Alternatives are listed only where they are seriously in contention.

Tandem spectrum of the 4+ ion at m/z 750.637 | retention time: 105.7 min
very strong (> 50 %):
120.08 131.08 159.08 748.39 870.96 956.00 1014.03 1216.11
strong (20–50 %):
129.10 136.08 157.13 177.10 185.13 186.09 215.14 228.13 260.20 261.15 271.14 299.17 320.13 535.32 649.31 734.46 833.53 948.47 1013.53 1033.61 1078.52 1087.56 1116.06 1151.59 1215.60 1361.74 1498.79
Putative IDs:
  SALNAIEAGFDGIEIHGAHGYLIDQFLK	0.90
Mods: none
Matched intensity: 62%
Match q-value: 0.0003
Protein match: 12-oxophytodienoate reductase 3 (OPR3, Q9FEW9)
Protein positions: 170-197
Observed mass: 2998.519 Da
Order taken from the database: S1-A2, L3-I6, E7-F10, G12-I13, E14-I15, G17-D24, Q25-F26, L27-K28
Assigned peaks:
260.20  y2 +LK
535.32  y4 +QF
1361.74  y12
1498.79  y13 +H
870.96  y15(2+) +EI
956.00  y17(2+) +GI
1013.53  y18(2+) +D
1215.60  y22(2+)
159.08  b2 +SA
129.10  y1-H2O
131.08  a2
157.13  int. AL-CO
185.13  int. AL
186.09  int. NA
228.13  int. LN
299.17  int. ALN
320.13  int. GFD
120.08  imm(F)
136.08  imm(Y)
1216.11  y22(2+) M+1

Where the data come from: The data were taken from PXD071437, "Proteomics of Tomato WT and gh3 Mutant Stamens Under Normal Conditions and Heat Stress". The sample derives from Solanum lycopersicum. Sample conditions: strain: Micro-Tom; material: stamens from 10 mm floral buds. Digestion: trypsin. Analysis was carried out on Q Exactive.